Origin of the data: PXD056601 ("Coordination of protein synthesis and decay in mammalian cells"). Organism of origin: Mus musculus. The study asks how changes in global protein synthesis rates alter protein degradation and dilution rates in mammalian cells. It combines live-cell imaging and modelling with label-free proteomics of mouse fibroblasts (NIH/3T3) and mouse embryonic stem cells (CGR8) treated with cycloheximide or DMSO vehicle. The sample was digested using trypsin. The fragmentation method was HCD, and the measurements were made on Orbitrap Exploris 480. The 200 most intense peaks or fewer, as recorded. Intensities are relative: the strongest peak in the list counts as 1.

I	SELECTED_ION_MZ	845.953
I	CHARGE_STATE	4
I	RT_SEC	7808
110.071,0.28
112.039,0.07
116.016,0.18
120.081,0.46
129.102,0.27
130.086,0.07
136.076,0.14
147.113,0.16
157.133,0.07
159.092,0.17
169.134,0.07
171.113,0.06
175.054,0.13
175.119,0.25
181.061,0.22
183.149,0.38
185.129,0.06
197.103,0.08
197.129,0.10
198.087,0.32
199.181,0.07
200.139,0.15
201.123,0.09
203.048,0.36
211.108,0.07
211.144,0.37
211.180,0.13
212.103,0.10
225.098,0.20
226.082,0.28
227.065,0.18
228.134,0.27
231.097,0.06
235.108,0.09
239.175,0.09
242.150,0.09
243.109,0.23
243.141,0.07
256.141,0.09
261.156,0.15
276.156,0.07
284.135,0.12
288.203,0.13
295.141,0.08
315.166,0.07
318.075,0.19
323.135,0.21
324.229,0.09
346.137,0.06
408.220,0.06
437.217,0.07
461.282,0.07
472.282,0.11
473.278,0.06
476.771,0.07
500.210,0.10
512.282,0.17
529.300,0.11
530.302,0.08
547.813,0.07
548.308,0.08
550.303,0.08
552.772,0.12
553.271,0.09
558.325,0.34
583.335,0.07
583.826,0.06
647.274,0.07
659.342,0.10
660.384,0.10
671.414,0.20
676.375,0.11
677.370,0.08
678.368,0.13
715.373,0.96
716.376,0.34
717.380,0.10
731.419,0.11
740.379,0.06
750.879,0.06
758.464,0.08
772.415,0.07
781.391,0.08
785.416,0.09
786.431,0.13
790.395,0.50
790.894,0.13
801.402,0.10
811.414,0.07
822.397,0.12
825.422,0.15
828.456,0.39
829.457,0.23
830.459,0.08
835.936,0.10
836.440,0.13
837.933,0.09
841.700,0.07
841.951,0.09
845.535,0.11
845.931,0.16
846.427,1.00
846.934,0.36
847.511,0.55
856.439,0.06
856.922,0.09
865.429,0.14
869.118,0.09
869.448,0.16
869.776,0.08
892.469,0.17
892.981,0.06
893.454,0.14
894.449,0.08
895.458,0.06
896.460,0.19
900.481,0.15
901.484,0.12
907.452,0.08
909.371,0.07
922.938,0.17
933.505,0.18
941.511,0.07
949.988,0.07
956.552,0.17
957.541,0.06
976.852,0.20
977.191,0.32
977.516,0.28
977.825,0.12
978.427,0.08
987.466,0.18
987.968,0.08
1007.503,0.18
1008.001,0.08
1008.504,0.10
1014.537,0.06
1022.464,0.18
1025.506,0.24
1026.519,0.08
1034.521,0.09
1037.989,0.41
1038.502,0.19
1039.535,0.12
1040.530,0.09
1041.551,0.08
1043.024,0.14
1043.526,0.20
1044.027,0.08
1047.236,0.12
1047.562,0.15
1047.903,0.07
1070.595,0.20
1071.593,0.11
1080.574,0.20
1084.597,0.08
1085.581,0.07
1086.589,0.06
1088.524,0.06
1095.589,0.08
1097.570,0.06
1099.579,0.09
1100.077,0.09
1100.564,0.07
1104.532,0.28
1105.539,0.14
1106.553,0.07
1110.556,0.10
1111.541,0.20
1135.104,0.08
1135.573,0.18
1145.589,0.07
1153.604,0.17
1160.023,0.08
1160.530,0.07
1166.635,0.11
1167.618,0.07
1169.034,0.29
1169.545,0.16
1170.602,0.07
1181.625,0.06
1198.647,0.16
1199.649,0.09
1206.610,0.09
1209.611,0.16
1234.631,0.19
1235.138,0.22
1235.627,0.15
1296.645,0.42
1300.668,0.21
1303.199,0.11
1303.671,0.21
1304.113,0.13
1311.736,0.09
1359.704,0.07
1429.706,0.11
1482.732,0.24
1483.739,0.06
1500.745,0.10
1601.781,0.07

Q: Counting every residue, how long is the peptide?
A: 31 amino acid residues.

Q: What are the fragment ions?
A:
y1 175.119
y2 288.203
y6 715.373
y7 828.456
y8 956.552
y9 1070.595
y10 1198.647
y11 1311.736
y13^2 785.416
y14^2 835.936
y16^2 949.988
y17^2 1007.503
y18^2 1043.024
y21^2 1170.602
y23^2 1234.631
y24^3 869.118
y25^2 1359.704
y27^3 976.852
y28^3 1014.537
b2 243.109
b5 550.303
y10-NH3 1181.625
y18-NH3^2 1034.521
b2-H2O 225.098
b2-NH3 226.082
b3-NH3 323.135
b9-H2O^2 476.771
b11-NH3 1095.589
b11-H2O^2 547.813
b12-NH3 1166.635
p-NH3^4 841.700
internal-LPI 324.229
immonium H 110.071
y6 13C 716.376
y6 13C2 717.380
y7 13C 829.457
y7 13C2 830.459
y14^2 13C 836.440
p-NH3^4 13C 841.951
y24^3 13C 869.448
y24^3 13C2 869.776
y27^3 13C 977.191
y17^2 13C 1008.001
y17^2 13C2 1008.504
y18^2 13C 1043.526
y18^2 13C2 1044.027
y9 13C 1071.593
y10 13C 1199.649
y23^2 13C 1235.138

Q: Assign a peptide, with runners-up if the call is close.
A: QNPLPILHGAAALADDLTEELQNKLPNSEIR, probability 99%
Looks chimeric with: IPWSEFFDLPSLNK, 2+, precursor 846.94. Ions: y1 147.113, b2 211.144, y2 261.156, y5 558.325, y7 786.431, y8 933.505, b8 1022.464, y9 1080.574, y10 1209.611, y11 1296.645, y12 1482.732